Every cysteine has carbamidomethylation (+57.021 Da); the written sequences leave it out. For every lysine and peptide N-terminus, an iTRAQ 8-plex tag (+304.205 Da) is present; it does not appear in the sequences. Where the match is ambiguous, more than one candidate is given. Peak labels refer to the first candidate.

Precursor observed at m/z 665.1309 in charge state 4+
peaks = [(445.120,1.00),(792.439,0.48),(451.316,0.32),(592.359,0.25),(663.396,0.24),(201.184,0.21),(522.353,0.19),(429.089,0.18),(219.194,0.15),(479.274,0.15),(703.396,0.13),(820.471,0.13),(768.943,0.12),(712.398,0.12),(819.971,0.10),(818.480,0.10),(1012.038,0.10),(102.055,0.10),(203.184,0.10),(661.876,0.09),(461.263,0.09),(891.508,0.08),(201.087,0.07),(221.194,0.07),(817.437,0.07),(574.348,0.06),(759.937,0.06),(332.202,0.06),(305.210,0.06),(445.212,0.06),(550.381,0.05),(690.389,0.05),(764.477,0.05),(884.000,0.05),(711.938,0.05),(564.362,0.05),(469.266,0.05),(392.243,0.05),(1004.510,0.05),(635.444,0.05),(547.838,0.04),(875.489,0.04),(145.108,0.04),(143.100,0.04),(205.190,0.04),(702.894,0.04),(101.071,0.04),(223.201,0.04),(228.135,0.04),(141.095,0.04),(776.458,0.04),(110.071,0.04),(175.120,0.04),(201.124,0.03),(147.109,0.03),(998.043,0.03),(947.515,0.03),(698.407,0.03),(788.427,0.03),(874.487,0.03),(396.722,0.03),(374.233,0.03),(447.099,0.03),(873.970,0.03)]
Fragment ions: 451.32 y1 +K; 522.35 y2 +A; 635.44 y3 +L; 764.48 y4 +E; 711.94 y9++; 776.46 y10++ +E; 819.97 y11++ +S; 884.00 y12++ +Q; 998.04 y14++ +EV; 392.24 b1 +S; 479.27 b2 +S; 592.36 b3 +I; 663.40 b4 +A; 792.44 b5 +E; 891.51 b6 +V; 817.44 b12++; 873.97 b13++ +I; 947.52 b14++ +F; 1012.04 b15++ +E; 374.23 y4-NH3++; 875.49 y12-NH3++; 461.26 b2-H2O; 574.35 b3-H2O; 564.36 a3; 201.09 int(AE); 201.12 int(SI); 228.14 int(VQ); 101.07 imm. Q; 102.06 imm. E; 305.21 intact tag; 820.47 y11++ isotope
Possible identities:
* SSIAEVQSEIERIFELAK | almost certain, 99%
PTMs: only the fixed ones | Elemental formula: C104[13C]14H197N29[15N]2O37 | Mass error: +1.8 ppm | Cleavages seen: 15 of 17 | Protein: Voltage-dependent L-type calcium channel subunit beta-3 (Cacnb3, P54287) | Residues: 245-262

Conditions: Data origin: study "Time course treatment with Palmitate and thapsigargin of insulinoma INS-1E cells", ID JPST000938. Organism(s): Rattus rattus. The sample: material: INS-1E insulinoma cells; strain: INS-1E. The digesting enzyme was trypsin. The measurements used LTQ Orbitrap Velos as the mass spectrometer and HCD for fragmentation.